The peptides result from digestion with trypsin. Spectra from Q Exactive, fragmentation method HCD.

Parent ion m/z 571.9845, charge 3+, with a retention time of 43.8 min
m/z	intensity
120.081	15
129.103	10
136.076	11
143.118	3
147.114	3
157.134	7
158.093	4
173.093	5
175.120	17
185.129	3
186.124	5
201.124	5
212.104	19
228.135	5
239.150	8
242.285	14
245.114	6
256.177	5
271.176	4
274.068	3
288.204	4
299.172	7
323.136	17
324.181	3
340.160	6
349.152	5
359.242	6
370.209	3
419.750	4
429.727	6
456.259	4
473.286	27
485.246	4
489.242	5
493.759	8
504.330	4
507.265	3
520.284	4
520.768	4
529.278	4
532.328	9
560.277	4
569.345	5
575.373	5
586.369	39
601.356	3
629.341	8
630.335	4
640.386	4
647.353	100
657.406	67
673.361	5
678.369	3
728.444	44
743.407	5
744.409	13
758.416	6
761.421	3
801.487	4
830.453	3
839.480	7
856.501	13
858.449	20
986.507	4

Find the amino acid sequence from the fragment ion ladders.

At charge 3+, a precursor m/z of 571.9845 gives a neutral mass of 1712.932 Da.

Reading from the C-terminal end, the y series starts at water plus a proton (19.018):
y1 175.120: +156.102 = R
y2 288.204: +113.084 = L/I
y3 359.242: +71.038 = A
y4 473.286: +114.044 = N
y5 586.369: +113.083 = L/I
y6 657.406: +71.037 = A
y7 728.444: +71.038 = A
y8 856.501: +128.057 = Q
Mass difference, last y ion to MH+: 857.44 = an unresolved gap

b series read N-terminus first; origin at a proton (1.007):
b2 256.177: +255.170 = a gap that fits R + V (order open)
b4 532.328: +276.151 = a gap that fits L/I + Y (order open)
b5 647.353: +115.025 = D
b6 744.409: +97.056 = P
b7 858.449: +114.040 = N
b8 986.507: +128.058 = Q

So far the sequence reads <255.170><276.151>DPNQAALNALR, with masses in place of the unread parts. Leu and Ile weigh the same, so both are written L.

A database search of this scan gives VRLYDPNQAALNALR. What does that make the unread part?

VR weighs 255.170, for the gap of 255.170.
LY weighs 276.147, for the gap of 276.151.
Total: 1712.932 Da calculated, 1712.932 Da from the precursor.

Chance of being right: 99%
Fragment assignments: {"175.120": "y1 +R", "288.204": "y2 +L", "359.242": "y3 +A", "473.286": "y4 +N", "586.369": "y5 +L", "657.406": "y6 +A", "728.444": "y7 +A", "856.501": "y8 +Q", "256.177": "b2 +VR", "532.328": "b4 +LY", "647.353": "b5 +D", "324.181": "b5++", "744.409": "b6 +P", "858.449": "b7 +N", "429.727": "b7++", "986.507": "b8 +Q", "493.759": "b8++", "529.278": "b9++ +A", "158.093": "y1-NH3", "271.176": "y2-NH3", "456.259": "y4-NH3", "569.345": "y5-NH3", "640.386": "y6-NH3", "839.480": "y8-NH3", "239.150": "b2-NH3", "629.341": "b5-H2O", "485.246": "b8-NH3++", "520.768": "b9-NH3++", "761.421": "b14-H2O++", "504.330": "a4", "830.453": "a7", "157.134": "internal AL-CO", "185.129": "internal AL", "212.104": "internal PN", "228.135": "internal LN", "299.172": "internal ALN", "340.160": "internal PNQ", "370.209": "internal AALN", "136.076": "Y immonium"}